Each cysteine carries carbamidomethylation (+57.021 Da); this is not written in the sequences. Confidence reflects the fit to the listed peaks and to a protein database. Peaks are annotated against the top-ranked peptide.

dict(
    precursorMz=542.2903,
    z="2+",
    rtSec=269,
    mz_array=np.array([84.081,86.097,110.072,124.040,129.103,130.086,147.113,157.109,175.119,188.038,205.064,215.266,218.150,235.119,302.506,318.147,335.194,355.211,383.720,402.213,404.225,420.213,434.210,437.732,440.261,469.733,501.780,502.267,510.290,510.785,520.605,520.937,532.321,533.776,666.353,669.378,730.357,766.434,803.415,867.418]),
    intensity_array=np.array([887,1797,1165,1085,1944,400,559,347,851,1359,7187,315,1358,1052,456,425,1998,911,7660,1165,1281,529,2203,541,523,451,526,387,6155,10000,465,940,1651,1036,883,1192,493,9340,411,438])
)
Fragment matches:
* 766.43 = y6
* 383.72 = y6²⁺
* 205.06 = b2
* 510.29 = prec-CH4SO²⁺
* 335.19 = y5²⁺
* 86.10 = immonium L/I
* 532.32 = y4
* 404.23 = y3
* 669.38 = y5
* 110.07 = immonium H
* 235.12 = internal-PH
* 533.78 = prec-NH3²⁺
* 84.08 = immonium K-NH3
* 175.12 = y1
* 440.26 = y7²⁺
* 318.15 = b3
* 157.11 = y1-H2O
Shortlist:
  GM[+15.9949]IPHKTQR | secure
Formula: C45H78N16O13S
Theoretical neutral mass: 1082.5655 Da
Mass error: +0.5 ppm
Matched intensity: 62%
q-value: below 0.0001
From protein: Large ribosomal subunit protein uL13 (100118263, A0A7M7LRT6)
Location: 88-96
Observed mass: 1082.566 Da
Order taken from the database: G1-M2, T7-Q8

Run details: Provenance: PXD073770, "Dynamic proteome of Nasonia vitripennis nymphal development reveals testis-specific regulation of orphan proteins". The biological source of the sample is Nasonia vitripennis. The peptides come from proteins digested with trypsin. Analysis was carried out on Q Exactive HF.